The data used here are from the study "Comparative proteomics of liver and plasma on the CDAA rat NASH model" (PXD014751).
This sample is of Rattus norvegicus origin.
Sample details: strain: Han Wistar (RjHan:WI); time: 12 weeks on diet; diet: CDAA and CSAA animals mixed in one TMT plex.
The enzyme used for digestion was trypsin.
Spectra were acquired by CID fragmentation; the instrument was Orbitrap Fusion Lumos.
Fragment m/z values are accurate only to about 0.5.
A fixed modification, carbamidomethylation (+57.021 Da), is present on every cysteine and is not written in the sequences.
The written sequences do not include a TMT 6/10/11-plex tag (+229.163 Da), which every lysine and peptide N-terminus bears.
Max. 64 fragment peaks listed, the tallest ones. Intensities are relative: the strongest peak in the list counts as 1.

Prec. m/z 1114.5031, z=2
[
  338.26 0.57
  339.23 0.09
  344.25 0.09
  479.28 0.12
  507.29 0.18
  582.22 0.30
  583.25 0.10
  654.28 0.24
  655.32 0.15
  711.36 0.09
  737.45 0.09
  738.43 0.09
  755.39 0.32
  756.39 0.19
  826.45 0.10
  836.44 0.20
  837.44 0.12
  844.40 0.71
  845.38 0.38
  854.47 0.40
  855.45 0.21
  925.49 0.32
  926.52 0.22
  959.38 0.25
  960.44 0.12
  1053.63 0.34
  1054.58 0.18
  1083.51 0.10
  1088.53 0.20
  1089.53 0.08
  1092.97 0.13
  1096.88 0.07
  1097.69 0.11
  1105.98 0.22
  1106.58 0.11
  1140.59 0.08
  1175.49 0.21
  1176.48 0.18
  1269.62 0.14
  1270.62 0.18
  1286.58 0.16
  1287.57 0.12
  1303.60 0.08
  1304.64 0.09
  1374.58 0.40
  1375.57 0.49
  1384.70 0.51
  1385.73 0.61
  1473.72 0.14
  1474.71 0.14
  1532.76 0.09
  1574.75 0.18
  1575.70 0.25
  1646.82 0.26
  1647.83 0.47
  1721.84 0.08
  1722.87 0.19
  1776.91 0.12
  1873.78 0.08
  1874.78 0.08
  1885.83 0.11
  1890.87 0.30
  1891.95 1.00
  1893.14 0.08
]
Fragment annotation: y2 338.26, b1 344.25, a2 479.28, b2 507.29, y4 582.22, y4 M+1 583.25, b3 654.28, b4-H2O 737.45, b4 755.39, b4 M+1 756.39, a5 or y6-H2O 826.45, b5-H2O 836.44, y6 844.40, y6 M+1 845.38, b5 854.47, b5 M+1 855.45, b6 925.49, b6 M+1 926.52, y7 959.38, y7 M+1 960.44, b7 1053.63, b7 M+1 1054.58, y8 1088.53, y8 M+1 1089.53, b8 1140.59, y9 1175.49, y9 M+1 1176.48, b9 1269.62, y10-NH3 1286.58, y10-NH3 M+1 1287.57, y10 1303.60, y11 1374.58, b10 1384.70, y12 1473.72, y12 M+1 1474.71, y13 1574.75, b12 1646.82, y14 1721.84, b14-NH3 1873.78, b14-NH3 M+1 1874.78, b14 1890.87
Plausible peptides:
#1 NYFTVAQSEDFDEDYR (confidence 0.99)
Precursor error: +0.4 ppm; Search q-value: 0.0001; Neutral mass: 2226.992 Da